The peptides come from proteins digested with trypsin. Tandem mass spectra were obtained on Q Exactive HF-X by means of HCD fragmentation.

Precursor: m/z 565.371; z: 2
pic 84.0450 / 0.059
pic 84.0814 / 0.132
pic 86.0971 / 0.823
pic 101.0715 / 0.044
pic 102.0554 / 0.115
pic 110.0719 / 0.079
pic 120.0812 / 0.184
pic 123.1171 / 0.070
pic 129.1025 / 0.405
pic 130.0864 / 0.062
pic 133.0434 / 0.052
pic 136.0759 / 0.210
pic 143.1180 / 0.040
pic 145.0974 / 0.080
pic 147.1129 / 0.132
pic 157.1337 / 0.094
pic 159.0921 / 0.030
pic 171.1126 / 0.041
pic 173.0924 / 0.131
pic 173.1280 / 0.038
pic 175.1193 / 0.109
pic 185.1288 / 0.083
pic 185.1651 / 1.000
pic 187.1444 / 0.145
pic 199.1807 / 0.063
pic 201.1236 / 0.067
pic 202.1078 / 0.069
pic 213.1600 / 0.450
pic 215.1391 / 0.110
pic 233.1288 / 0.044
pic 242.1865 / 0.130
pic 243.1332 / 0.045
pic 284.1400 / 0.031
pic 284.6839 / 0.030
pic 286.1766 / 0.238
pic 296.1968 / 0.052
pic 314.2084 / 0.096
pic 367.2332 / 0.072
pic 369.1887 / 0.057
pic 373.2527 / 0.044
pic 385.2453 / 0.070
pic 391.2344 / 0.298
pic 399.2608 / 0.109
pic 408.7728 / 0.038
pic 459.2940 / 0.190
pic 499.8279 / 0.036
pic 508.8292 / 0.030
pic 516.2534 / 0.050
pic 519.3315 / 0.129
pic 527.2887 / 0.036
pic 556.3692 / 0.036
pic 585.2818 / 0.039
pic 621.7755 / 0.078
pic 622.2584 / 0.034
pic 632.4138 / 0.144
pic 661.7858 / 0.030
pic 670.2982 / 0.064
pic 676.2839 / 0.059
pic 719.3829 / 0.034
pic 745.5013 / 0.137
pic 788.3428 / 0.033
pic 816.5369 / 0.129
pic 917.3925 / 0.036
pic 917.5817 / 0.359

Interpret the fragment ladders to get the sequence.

A precursor at m/z 565.371 with charge 2+ means a neutral mass of 1128.727 Da.

The y ions, taken from the C-terminus, build up from water plus a proton (19.018):
y1 147.1129: +128.0951 = K
y3 391.2344: +244.1215 = maybe F + P, or L/I + M; order not shown
y4 519.3315: +128.0971 = K
y5 632.4138: +113.0823 = L/I
y6 745.5013: +113.0875 = L/I
y7 816.5369: +71.0356 = A
y8 917.5817: +101.0448 = T
Delta mass, final y ion to intact peptide (MH+): 212.15 = maybe L/I + V; order not shown

From a start of one proton (1.007), the b ions read from the N-terminal end:
b2 213.1600: +212.1527 = maybe L/I + V; order not shown
b3 314.2084: +101.0484 = T
b4 385.2453: +71.0369 = A

Combined: [gap 212.1527]TALLK[gap 244.1215]K. These steps give only the mass of each gap. I and L are not distinguished.

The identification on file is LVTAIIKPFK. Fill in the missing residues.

212.1527 Da is LV, whose residues add up to 212.152.
244.1215 Da is PF, whose residues add up to 244.121.
The peptide's calculated mass is 1128.727 Da.

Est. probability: 0.99
Fragment matches: a2 = 185.1651, immonium L/I = 86.0971, b2 = 213.1600, y1-H2O = 129.1025, y8 = 917.5817, y3 = 391.2344, internal-TAI = 286.1766, y8^2 = 459.2940, immonium F = 120.0812, y5 = 632.4138, y6 = 745.5013, y1 = 147.1129, immonium K-NH3 = 84.0814, internal-TA = 173.0924, internal-IK = 242.1865, y7 = 816.5369, y4 = 519.3315, internal-TAII = 399.2608, b3 = 314.2084, internal-AI-CO = 157.1337, internal-AI = 185.1288, internal-TA-CO = 145.0974, b4-H2O = 367.2332, b4 = 385.2453, internal-VT = 201.1236, y1-NH3 = 130.0864, b3-H2O = 296.1968, y6^2 = 373.2527, y7^2 = 408.7728, internal-VT-CO = 173.1280, precursor-H2O^2 = 556.3692, y9-H2O^2 = 499.8279, y9^2 = 508.8292